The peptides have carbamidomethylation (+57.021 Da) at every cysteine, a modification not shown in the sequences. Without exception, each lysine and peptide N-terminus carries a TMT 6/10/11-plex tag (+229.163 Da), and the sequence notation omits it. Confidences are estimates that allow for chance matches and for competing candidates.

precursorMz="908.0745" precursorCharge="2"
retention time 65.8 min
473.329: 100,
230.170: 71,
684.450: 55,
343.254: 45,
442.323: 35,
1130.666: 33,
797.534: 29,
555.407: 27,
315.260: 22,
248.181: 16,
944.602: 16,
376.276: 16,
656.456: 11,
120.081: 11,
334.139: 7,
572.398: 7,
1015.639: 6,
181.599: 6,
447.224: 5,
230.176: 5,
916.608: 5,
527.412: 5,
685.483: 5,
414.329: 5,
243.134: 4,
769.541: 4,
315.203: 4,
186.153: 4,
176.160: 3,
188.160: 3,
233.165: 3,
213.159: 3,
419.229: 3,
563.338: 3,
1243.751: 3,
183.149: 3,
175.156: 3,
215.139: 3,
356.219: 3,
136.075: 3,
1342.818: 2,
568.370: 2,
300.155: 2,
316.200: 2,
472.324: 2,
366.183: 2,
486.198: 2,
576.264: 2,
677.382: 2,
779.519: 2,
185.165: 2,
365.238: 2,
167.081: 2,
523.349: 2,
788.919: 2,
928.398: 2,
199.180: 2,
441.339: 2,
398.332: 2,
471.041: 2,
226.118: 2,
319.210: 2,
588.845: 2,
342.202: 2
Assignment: IVLELFADIVPK (near certain, 99%)
Modified residues: only the fixed ones | Formula: C82[13C]8H149N15[15N]2O21 | Precursor error: +1.2 ppm | Explained intensity: 84% | Order taken from the database: none
Fragment matches: 120.081 immonium F, 185.165 int(VL-28), 213.159 int(VL), 215.139 int(LE-28), 230.170 whole tag, 243.134 int(LE), 300.155 int(ADI), 315.260 a1, 334.139 int(FAD), 342.202 int(VLE), 343.254 b1, 356.219 int(LEL), 376.276 y1, 414.329 a2, 442.323 b2, 447.224 int(LFAD), 473.329 y2, 527.412 a3, 555.407 b3, 572.398 y3, 656.456 a4, 684.450 b4, 685.483 y4, 769.541 a5, 779.519 b5-18, 797.534 b5, 916.608 a6, 944.602 b6, 1015.639 b7, 1130.666 b8, 1243.751 b9, 1342.818 b10

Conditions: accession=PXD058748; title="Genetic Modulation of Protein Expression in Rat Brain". In terms of species, the sample is from Rattus norvegicus. Sample details: material: whole brain. Proteins were subjected to digestion with trypsin. Acquisition details: instrument Orbitrap Fusion, fragmentation HCD.